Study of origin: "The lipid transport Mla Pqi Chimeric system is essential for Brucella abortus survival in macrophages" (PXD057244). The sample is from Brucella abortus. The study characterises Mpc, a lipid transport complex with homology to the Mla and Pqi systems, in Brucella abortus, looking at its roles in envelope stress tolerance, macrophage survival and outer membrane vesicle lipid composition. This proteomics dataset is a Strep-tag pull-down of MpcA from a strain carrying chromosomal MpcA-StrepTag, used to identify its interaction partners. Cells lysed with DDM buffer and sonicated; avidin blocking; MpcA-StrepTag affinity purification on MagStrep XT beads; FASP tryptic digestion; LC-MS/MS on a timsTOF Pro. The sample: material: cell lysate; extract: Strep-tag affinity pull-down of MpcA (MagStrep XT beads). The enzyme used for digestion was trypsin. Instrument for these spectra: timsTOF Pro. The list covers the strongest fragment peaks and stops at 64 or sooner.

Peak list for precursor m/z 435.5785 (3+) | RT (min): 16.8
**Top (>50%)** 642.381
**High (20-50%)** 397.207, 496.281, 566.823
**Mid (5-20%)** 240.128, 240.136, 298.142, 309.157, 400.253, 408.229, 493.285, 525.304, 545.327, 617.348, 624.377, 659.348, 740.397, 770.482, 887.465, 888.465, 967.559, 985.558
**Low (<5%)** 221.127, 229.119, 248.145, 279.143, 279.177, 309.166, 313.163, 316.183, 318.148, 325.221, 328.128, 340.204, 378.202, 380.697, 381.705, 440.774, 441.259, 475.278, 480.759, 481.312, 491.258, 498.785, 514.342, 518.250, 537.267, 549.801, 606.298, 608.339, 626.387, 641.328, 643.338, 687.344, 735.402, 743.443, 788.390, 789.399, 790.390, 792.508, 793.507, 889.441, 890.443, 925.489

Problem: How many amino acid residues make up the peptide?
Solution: 12 residues in total.

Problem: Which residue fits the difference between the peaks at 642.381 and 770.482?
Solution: The difference is 128.101, which corresponds to lysine (K), residue mass 128.095.

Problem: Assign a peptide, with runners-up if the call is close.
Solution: ATFSQKPAEVVK
P(correct): 99%

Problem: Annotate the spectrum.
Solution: y6 642.381; internal PAEV 397.207; y10^2+ 566.823; y5 545.327; y7 770.482; y9^2+ 493.285; y9-H2O 967.559; y9 985.558; y11^2+ 617.348; y6-H2O 624.377; internal FSQK 491.258; y11-H2O^2+ 608.339; y8-NH3^2+ 441.259; internal EV 229.119; y8-H2O^2+ 440.774; b7^2+ 380.697

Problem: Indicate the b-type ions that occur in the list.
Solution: b7.

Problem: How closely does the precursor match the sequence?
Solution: With a calculated m/z of 435.5785, the error comes to +0.1 ppm.

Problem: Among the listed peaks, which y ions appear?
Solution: y5, y6, y7, y9, y10 and y11.

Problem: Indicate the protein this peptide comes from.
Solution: Large ribosomal subunit protein uL13 (rplM, Q57DW1), residues 2 to 13.